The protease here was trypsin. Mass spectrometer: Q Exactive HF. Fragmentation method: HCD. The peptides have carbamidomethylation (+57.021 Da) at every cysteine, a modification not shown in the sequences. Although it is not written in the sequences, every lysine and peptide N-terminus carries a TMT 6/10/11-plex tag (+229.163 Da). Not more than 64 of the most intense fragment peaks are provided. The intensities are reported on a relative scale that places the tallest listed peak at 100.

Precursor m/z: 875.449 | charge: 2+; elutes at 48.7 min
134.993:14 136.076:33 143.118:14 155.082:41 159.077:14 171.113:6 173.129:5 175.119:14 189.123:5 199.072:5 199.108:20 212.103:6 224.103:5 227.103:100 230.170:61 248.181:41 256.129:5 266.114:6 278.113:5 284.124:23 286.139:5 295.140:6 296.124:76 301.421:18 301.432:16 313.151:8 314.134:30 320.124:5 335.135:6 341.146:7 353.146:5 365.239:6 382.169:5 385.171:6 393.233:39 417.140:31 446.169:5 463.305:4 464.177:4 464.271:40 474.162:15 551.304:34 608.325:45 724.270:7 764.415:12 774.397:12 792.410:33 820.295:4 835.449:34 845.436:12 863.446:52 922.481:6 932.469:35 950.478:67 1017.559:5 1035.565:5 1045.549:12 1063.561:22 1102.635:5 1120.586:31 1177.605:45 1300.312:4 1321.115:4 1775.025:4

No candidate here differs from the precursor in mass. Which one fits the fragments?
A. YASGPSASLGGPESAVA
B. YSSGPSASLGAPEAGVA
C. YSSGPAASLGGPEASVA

YASGPSASLGGPESAVA, option A. Count the b and y ions that match: 11 for A, 2 for B and 8 for C.

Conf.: 99%
Peak assignments:
189.123	y2
393.233	b1
464.271	b2
551.304	b3
608.325	b4
792.410	b6
863.446	b7
950.478	b8
1063.561	b9
1120.586	b10
1177.605	b11
171.113	y2-18
774.397	b6-18
845.436	b7-18
932.469	b8-18
1045.549	b9-18
365.239	a1
764.415	a6
835.449	a7
922.481	a8
1035.565	a9
155.082	internal-GP
159.077	internal-AS
199.108	internal-PE-28
212.103	internal-GGP
227.103	internal-PE
256.129	internal-PSA
266.114	internal-GPE-18
284.124	internal-GPE
296.124	internal-PES-18
313.151	internal-ASGP
314.134	internal-PES
341.146	internal-GGPE
385.171	internal-PESA
136.076	immonium Y
230.170	intact tag